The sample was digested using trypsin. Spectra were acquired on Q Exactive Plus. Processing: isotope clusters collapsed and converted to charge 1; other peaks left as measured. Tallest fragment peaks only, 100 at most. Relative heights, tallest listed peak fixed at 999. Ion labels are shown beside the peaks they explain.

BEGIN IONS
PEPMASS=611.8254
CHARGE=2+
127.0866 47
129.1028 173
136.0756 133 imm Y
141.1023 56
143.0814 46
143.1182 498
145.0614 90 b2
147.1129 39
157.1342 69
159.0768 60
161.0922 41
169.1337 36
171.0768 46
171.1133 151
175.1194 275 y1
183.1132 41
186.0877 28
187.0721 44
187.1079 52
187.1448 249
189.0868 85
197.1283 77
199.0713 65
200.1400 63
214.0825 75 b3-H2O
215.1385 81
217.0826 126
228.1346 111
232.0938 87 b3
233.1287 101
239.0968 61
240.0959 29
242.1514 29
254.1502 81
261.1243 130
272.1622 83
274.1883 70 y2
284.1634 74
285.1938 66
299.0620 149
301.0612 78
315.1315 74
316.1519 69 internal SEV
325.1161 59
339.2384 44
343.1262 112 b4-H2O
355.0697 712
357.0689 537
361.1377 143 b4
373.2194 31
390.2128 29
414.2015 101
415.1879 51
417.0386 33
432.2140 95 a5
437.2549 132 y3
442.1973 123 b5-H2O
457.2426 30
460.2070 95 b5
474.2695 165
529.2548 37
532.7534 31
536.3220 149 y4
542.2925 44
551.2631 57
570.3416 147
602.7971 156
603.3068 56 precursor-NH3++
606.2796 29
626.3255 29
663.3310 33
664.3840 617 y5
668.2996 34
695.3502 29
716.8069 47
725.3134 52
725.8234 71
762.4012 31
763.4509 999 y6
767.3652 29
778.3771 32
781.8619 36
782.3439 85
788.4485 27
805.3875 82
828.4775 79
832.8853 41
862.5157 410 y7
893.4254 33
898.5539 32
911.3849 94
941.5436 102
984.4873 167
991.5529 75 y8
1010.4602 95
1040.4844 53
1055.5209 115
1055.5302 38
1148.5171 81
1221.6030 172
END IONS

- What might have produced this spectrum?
  SGSEVVQVYVR
Match confidence: firm

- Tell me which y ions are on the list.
  y1, y2, y3, y4, y5, y6, y7 and y8.

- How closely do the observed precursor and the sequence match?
  The expected m/z is 611.8250, making the error +0.7 ppm.

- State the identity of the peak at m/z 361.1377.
  The m/z 361.1377 peak is b4, meaning the first 4 residues (SGSE), charge 1+.

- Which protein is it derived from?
  Beta-D-glucoside glucohydrolase (DA103_09800, A0A2T4Y1I0), residues 686 to 696 (not unique: other genes encoding it, 10).